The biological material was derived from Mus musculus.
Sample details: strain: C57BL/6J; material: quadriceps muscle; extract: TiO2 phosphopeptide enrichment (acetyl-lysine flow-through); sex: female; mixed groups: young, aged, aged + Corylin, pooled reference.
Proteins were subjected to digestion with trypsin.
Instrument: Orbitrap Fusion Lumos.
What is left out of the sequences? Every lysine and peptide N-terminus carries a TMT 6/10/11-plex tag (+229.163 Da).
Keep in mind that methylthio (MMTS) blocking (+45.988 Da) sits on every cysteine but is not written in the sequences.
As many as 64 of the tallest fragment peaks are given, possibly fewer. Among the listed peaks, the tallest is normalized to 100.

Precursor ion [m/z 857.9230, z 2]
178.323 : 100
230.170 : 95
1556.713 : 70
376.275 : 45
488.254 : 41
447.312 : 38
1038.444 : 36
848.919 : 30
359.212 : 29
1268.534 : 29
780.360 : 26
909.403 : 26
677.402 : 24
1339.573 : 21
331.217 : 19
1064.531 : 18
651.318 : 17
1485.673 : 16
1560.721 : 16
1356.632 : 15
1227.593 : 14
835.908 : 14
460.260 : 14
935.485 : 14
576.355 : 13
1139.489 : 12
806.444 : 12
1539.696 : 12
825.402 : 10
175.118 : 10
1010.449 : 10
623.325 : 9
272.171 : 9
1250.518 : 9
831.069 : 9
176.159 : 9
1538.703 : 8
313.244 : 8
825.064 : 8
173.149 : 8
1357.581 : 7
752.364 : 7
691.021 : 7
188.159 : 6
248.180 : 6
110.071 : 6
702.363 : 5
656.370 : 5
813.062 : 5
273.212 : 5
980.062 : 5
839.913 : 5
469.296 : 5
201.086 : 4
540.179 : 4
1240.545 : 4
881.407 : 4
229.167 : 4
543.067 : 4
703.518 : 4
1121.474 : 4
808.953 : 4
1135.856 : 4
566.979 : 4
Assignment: EQ[+0.9840]YEEETEAK
Assignment confidence: confident, 99%
Modified residues: deamidation on Q2
Formula: C68[13C]8H117N13[15N]2O29
Monoisotopic mass: 1713.8351 Da
Matched intensity: 61%
From protein: Myosin-7 (Myh7, Q91Z83)
Residues: 1345-1354
Organism: Mus musculus
Neutral mass: 1713.831 Da
Explained peaks:
int EA: 201.086
intact tag: 230.170
a1: 331.217
b1: 359.212
y1: 376.275
y2: 447.312
a2: 460.260
b2: 488.254
y3: 576.355
a3: 623.325
b3: 651.318
y4: 677.402
a4: 752.364
b4: 780.360
y5: 806.444
precursor-H2O²⁺: 848.919
a5: 881.407
b5: 909.403
y6: 935.485
a6: 1010.449
b6: 1038.444
y7: 1064.531
b7-H2O: 1121.474
b7: 1139.489
y8: 1227.593
a8: 1240.545
b8-H2O: 1250.518
b8: 1268.534
b9: 1339.573
y9: 1356.632